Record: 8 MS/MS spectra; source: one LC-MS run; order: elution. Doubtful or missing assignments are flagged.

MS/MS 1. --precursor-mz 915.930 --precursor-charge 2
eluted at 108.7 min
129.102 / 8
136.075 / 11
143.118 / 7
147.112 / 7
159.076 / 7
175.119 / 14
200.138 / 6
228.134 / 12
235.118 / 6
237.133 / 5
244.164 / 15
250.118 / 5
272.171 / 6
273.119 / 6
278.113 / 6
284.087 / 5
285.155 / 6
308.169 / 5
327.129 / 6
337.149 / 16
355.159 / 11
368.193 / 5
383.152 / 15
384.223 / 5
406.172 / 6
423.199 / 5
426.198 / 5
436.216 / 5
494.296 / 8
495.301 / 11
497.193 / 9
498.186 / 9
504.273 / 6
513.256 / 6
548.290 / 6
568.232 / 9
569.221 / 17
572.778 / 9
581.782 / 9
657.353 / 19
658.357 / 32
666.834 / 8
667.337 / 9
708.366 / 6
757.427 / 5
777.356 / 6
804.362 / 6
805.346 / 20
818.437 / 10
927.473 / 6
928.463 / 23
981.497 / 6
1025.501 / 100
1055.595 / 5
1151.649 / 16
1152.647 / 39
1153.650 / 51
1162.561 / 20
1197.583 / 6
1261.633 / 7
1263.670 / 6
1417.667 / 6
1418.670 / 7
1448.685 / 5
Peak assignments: no ion series assigned
Call: unknown

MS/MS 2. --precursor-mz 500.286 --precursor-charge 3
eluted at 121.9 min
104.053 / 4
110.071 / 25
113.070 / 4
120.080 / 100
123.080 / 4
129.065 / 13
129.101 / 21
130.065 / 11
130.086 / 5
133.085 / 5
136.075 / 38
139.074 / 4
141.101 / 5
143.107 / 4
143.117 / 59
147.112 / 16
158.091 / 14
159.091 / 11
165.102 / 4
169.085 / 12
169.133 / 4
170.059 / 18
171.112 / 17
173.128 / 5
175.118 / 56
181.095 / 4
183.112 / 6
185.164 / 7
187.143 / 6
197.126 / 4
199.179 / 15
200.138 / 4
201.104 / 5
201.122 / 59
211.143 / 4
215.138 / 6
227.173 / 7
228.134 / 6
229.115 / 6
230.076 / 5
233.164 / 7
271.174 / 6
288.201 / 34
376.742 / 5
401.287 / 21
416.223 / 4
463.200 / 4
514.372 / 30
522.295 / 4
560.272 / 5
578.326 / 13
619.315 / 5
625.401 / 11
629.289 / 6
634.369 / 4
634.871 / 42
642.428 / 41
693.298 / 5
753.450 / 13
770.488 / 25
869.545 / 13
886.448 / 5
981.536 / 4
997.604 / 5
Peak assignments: y1 = 175.118, y2 = 288.201, y3 = 401.287, y4 = 514.372, y5 = 642.428, y6 = 770.488, y7 = 869.545, y8 = 997.604, b2 = 171.112, b6 = 629.289, y1-NH3 = 158.091, y2-NH3 = 271.174, y5-NH3 = 625.401, y6-NH3 = 753.450, a2 = 143.117
Call: GLNDTQVQQLLLR with an M+1 precursor
Match confidence: very strong, 99%
Protein match: Brefeldin A-inhibited guanine nucleotide-exchange protein 3 (Arfgef3, Q3UGY8) | Location: 445-457 | Order taken from the database: G1-L2, N3-T5

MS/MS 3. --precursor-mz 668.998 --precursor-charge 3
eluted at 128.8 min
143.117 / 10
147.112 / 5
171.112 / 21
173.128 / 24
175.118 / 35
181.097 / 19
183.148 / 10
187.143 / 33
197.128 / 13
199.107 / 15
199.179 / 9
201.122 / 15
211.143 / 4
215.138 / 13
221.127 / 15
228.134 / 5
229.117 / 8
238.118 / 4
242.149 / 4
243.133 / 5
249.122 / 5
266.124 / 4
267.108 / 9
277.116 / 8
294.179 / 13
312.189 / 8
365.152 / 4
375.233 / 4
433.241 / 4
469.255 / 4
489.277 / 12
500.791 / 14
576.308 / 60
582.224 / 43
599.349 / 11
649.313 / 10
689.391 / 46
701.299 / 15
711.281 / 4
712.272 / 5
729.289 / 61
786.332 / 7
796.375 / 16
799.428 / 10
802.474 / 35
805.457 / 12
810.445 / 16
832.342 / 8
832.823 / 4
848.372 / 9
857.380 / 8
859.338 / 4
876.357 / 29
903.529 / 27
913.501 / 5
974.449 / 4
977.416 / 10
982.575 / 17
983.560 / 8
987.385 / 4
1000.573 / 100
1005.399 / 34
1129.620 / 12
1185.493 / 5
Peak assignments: y1 = 175.118, y3 = 375.233, y4 = 489.277, y5 = 576.308, y6 = 689.391, y7 = 802.474, y8 = 903.529, y9 = 1000.573, y9 2+ = 500.791, y10 = 1129.620, b2 = 267.108, b6 = 582.224, b7 = 729.289, b7 2+ = 365.152, b8 = 876.357, b9 = 1005.399, b7-H2O = 711.281, b7-NH3 = 712.272, b8-NH3 = 859.338, b9-H2O = 987.385, b11-H2O = 1185.493, a7 = 701.299, internal-PT-CO = 171.112, internal-LS-CO = 173.128, internal-PT-H2O = 181.097, internal-TL-CO = 187.143, internal-TL-H2O = 197.128, internal-PT = 199.107, internal-LS = 201.122, internal-TL = 215.138, internal-FE-CO = 249.122, internal-FE = 277.116, internal-PTL-H2O = 294.179, internal-PTL = 312.189
Call: HQ(deam)SGGNFFEPTLLSNVTR
Match confidence: moderate, 65%
Other possibilities: HQSGGN(deam)FFEPTLLSNVTR (very weak, 35%)
Protein match: Succinate-semialdehyde dehydrogenase, mitochondrial (Aldh5a1, Q8BWF0) | Location: 401-418

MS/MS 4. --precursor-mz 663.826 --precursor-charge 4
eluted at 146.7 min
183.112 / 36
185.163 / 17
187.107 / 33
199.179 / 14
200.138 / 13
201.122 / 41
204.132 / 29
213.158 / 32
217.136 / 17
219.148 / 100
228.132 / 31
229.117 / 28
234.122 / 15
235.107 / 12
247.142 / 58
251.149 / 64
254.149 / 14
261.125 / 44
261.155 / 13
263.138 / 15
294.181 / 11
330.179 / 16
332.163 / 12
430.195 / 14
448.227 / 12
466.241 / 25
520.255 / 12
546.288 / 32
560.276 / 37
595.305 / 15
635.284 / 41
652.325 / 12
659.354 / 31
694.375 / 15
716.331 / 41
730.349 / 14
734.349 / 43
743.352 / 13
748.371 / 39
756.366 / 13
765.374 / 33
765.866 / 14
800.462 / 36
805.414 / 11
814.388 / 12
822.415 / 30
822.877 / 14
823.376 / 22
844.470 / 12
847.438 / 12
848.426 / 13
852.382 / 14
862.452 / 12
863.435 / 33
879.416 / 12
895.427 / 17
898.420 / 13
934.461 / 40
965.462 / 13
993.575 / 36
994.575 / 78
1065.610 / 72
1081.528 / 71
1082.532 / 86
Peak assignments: y2 = 294.181, y3 2+ = 183.112, y5 = 595.305, y6 = 694.375, y16 2+ = 822.877, y17 2+ = 879.416, b2 = 251.149, b5 = 466.241, b8 = 748.371, b9 = 895.427, b9 2+ = 448.227, b15 2+ = 716.331, y7-NH3 = 805.414, y13-H2O 2+ = 659.354, y16-NH3 2+ = 814.388, b8-H2O = 730.349, y16 2+ iso1 = 823.376
Call: LHGGTPANFLDVGGGATVQQVTEAFK with a potassium ion in place of a proton (+37.956 Da); the site is not settled
Match confidence: weak, 40%

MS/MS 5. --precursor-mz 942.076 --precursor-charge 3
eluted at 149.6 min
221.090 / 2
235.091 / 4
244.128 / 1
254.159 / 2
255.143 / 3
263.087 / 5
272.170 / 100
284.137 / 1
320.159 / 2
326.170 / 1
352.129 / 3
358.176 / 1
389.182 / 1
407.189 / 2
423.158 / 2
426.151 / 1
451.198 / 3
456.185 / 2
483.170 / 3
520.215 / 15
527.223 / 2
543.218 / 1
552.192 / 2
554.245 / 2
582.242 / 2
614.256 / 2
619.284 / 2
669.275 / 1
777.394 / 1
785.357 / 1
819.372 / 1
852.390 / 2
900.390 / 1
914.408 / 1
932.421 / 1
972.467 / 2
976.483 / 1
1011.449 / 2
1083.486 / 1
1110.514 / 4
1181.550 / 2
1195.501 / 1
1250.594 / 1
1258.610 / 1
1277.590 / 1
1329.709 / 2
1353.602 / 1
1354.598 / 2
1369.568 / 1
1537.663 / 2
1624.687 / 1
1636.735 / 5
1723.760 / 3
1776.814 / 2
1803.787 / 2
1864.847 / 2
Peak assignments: y2 = 272.170, y3 = 423.158, y4 = 520.215, y5 = 619.284, y8 = 914.408, b2 = 263.087, b3 = 426.151, b4 = 483.170, b5 = 582.242, b6 = 669.275, y2-H2O = 254.159, y2-NH3 = 255.143, a2 = 235.091, a5 = 554.245, internal-YG = 221.090, internal-GVS = 244.128, internal-PW = 284.137, internal-YGV = 320.159, internal-PID = 326.170, internal-MYG = 352.129, internal-YGVS = 407.189, internal-MYGV = 451.198, internal-PWGD = 456.185, internal-PWGDA = 527.223
Call: MMYGVSPWGDAPIDFENSAHVPC(triox)PR
Match confidence: weak, 40%

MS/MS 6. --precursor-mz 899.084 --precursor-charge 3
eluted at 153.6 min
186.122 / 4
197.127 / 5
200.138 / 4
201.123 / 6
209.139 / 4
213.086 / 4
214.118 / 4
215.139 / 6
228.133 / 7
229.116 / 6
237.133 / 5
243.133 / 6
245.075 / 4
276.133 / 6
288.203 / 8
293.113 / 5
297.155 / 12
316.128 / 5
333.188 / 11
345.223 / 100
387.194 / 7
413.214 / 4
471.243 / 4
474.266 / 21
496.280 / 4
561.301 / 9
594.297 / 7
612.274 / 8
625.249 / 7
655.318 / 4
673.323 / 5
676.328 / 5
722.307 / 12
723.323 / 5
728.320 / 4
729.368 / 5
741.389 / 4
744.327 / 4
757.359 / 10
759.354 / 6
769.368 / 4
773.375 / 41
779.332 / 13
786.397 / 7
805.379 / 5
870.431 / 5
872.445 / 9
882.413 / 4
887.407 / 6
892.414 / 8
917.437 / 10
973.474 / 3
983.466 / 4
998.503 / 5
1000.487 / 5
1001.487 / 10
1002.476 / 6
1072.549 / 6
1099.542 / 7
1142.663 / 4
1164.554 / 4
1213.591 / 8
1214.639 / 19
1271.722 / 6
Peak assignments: y2 = 288.203, y3 = 345.223, y4 = 474.266, y6 = 722.307, y7 = 779.332, y8 = 892.414, b2 = 215.139, b8 = 786.397, b9 = 917.437, b12 = 1213.591, b2-H2O = 197.127, b8-NH3 = 769.368, internal-PAQ = 297.155, internal-PAQWE = 612.274
Call: ITGTNAEVMPAQWEFQIGPC(triox)EGIR
Match confidence: weak, 40%

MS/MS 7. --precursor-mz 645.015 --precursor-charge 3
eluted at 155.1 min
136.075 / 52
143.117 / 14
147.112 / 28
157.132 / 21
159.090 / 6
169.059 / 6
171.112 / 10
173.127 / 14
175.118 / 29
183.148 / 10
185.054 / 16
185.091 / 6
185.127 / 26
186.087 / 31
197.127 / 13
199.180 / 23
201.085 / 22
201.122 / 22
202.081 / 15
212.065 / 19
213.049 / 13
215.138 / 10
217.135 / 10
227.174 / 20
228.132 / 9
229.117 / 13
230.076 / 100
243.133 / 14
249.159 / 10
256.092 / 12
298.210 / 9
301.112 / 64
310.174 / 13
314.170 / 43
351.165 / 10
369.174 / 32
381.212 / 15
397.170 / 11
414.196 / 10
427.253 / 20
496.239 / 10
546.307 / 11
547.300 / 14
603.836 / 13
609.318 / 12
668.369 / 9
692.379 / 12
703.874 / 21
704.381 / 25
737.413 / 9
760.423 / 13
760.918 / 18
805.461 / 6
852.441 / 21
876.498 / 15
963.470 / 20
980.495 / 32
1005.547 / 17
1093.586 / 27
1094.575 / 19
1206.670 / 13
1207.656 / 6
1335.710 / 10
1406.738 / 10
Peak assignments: y1 = 147.112, y2 = 310.174, y3 = 381.212, y4 = 496.239, y5 = 609.318, y6 = 737.413, y7 = 852.441, y8 = 980.495, y9 = 1093.586, y9 2+ = 547.300, y10 = 1206.670, y10 2+ = 603.836, y11 = 1335.710, y11 2+ = 668.369, y12 = 1406.738, y12 2+ = 703.874, y13 2+ = 760.423, b2 = 230.076, b3 = 301.112, b4 = 414.196, y8-NH3 = 963.470, b2-H2O = 212.065, b2-NH3 = 213.049, b4-NH3 = 397.170, a2 = 202.081, internal-AL-CO = 157.132, internal-AL = 185.127, internal-NA = 186.087, internal-LL-CO = 199.180, internal-AQ(deam) = 201.085, internal-LD-CO = 201.122, internal-Q(deam)L-CO = 215.138, internal-LL = 227.174, internal-LD = 229.117, internal-Q(deam)L = 243.133, internal-ALL = 298.210, internal-LAQ(deam) = 314.170, internal-LLAQ(deam) = 427.253, Imm-Y = 136.075, y12 2+ iso1 = 704.381, y13 2+ iso1 = 760.918
Call: DNALLAQ(deam)LIQDKLDAYK
Match confidence: very strong, 98%
Protein match: Syntaxin-binding protein 1 (Stxbp1, O08599) | Location: 197-213 | Order taken from the database: D1-N2

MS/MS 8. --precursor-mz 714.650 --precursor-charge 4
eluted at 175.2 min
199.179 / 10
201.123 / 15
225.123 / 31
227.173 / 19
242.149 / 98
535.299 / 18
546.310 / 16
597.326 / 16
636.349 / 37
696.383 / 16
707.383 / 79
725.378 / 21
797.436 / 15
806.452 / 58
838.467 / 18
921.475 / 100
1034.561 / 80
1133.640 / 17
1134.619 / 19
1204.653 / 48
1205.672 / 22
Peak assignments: y4 = 535.299, y5 = 636.349, y6 = 707.383, y7 = 806.452, y8 = 921.475, y9 = 1034.561, y10 = 1133.640, y11 = 1204.653, b2 = 242.149, b7 = 725.378, b8 = 838.467, b2-NH3 = 225.123, internal-TV = 201.123, internal-PGETVL = 597.326
Call: IQPGETVLVTAAAGATGLAVIDVATNVFR with an M+1 precursor
Match confidence: strong, 90%
Protein match: Quinone oxidoreductase-like protein 2 (Cryzl2, Q3UNZ8) | Location: 161-189 | Order taken from the database: I1-Q2, P3-V7, V9-L18, N26-R29

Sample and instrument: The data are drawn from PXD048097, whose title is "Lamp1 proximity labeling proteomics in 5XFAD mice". Taxon: Mus musculus. Recorded for this sample: treatment: proximity labeling with Lamp1 bait. Protein digestion was performed with trypsin. The measurements used Q Exactive as the mass spectrometer and HCD for fragmentation.